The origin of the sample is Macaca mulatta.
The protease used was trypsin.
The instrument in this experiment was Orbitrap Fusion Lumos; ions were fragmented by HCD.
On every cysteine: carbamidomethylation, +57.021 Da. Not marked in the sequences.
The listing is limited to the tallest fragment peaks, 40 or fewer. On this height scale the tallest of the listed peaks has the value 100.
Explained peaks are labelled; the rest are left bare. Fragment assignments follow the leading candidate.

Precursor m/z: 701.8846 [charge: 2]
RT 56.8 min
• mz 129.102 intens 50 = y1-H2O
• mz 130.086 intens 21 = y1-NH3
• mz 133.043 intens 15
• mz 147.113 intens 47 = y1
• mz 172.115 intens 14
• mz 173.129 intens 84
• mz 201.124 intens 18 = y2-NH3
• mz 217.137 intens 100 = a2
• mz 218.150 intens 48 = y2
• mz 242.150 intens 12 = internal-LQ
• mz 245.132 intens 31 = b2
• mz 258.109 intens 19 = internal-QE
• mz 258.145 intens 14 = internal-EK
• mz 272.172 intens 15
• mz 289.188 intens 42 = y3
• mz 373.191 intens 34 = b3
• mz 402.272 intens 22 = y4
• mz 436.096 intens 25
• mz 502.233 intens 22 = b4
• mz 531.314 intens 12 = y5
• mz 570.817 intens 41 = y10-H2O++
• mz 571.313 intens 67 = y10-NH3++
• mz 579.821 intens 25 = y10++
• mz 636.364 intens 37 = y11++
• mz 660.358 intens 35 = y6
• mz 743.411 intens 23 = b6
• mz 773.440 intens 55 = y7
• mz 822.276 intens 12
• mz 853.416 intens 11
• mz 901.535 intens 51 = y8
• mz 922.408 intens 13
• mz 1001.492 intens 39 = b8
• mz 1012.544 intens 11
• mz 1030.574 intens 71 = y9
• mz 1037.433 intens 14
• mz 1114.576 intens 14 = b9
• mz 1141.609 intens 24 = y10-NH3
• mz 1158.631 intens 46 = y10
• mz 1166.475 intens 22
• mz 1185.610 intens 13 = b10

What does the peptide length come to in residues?
12 residues long.

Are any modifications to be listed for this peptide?
No modification to report.

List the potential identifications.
{"MLQEKIEEIAAK": 0.99}

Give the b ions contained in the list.
b2, b3, b4, b6, b8, b9 and b10.

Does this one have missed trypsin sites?
missed=1; after K5.

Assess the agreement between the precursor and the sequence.
The theoretical m/z is 701.8842, which gives an error of +0.6 ppm.